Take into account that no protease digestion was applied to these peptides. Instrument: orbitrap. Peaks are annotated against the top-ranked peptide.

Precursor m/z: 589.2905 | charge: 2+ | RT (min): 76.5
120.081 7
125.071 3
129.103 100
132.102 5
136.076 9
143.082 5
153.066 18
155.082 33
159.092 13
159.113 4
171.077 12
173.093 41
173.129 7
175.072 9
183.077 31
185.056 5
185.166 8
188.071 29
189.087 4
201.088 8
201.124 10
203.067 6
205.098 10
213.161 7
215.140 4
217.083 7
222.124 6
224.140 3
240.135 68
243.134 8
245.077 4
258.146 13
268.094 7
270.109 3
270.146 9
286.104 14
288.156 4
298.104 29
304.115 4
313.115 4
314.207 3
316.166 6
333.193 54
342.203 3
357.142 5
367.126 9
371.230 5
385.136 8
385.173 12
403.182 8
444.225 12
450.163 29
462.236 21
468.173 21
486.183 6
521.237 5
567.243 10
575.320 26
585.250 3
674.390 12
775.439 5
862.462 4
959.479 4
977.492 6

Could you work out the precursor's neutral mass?
Neutral mass = 2 × (m/z − 1.00728) = 1176.566 Da.

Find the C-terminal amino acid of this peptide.
Tryptophan, i.e. W.

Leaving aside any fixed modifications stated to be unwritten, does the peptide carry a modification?
No, there is none to report.

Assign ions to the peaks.
159.09 imm W; 173.09 a2; 183.08 b2-H2O; 201.09 b2; 205.10 y1; 270.15 STV-H2O internal; 286.10 DST-H2O internal; 288.16 STV internal; 298.10 b3-H2O; 304.12 DST internal; 314.21 TVI internal; 316.17 y2-NH3; 333.19 y2; 342.20 VIE internal; 371.23 IEK internal; 385.14 b4-H2O; 403.18 DSTV internal; 444.23 y3-H2O; 462.24 y3; 486.18 b5-H2O; 575.32 y4; 585.25 b6-H2O; 674.39 y5; 775.44 y6; 862.46 y7; 959.48 y8-H2O; 977.49 y8

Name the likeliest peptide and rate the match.
EADSTVIEKW
Assignment confidence: 0.99

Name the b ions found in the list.
b2.

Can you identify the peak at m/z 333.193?
m/z 333.193 is labelled y2, which refers to the last 2 residues (KW), charge 1+.